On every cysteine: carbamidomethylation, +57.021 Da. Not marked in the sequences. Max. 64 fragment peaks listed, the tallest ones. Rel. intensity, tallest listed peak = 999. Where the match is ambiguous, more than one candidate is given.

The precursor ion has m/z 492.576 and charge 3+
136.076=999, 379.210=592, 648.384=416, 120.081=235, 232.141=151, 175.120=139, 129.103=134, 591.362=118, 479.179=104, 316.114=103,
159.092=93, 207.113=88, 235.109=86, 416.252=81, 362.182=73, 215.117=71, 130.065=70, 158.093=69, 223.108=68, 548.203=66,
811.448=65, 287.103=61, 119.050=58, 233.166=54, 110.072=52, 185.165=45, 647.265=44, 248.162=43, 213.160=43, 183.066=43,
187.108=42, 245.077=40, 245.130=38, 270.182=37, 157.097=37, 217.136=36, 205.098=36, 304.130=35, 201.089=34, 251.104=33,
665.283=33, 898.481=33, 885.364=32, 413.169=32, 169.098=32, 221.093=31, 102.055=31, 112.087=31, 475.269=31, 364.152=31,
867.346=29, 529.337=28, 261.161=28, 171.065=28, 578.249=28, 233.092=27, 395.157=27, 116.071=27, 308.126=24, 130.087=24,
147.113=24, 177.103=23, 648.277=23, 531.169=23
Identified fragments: {"102.055": "Imm-E", "112.087": "Imm-R-NH3", "120.081": "Imm-F", "129.103": "internal-GV-CO", "136.076": "Imm-Y", "157.097": "internal-GV", "158.093": "y(1)-NH3", "169.098": "internal-VS-H2O", "175.120": "y(1)", "177.103": "internal-FG-CO", "185.165": "internal-VI-CO", "187.108": "internal-VS", "201.089": "internal-AE", "205.098": "internal-FG", "207.113": "a(2)", "213.160": "internal-VI", "215.117": "y(2)-NH3", "221.093": "internal-YG", "223.108": "internal-SY-CO", "232.141": "y(2)", "233.092": "internal-SY-H2O", "233.166": "internal-IF-CO", "235.109": "b(2)", "245.077": "internal-ED", "251.104": "internal-SY", "261.161": "internal-IF", "270.182": "internal-GVI", "308.126": "internal-SYG", "316.114": "internal-AED", "362.182": "y(3)-NH3", "364.152": "b(3)", "379.210": "y(3)", "475.269": "y(4)-NH3", "479.179": "b(4)", "578.249": "b(5)", "591.362": "y(5)", "647.265": "b(6)-H2O", "648.384": "y(6)", "665.283": "b(6)", "811.448": "y(7)", "885.364": "b(8)", "898.481": "y(8)"}
Suggested sequence: YAEDVSYGVIFGR
P(correct): 99%
Calculated monoisotopic mass: 1474.7092 Da | Bond coverage: 10 of 12 | Stretches of unproven order: Y1-A2, V9-I10

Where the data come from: The sample: organism: Arabidopsis thaliana; strain: Columbia; material: submerged culture medium; genotype: wild type; medium: B5 liquid medium with 1% sucrose; extract: Lys-C/trypsin digest. Proteins were subjected to digestion with trypsin. Instrument used: Q Exactive. Fragmentation used: HCD.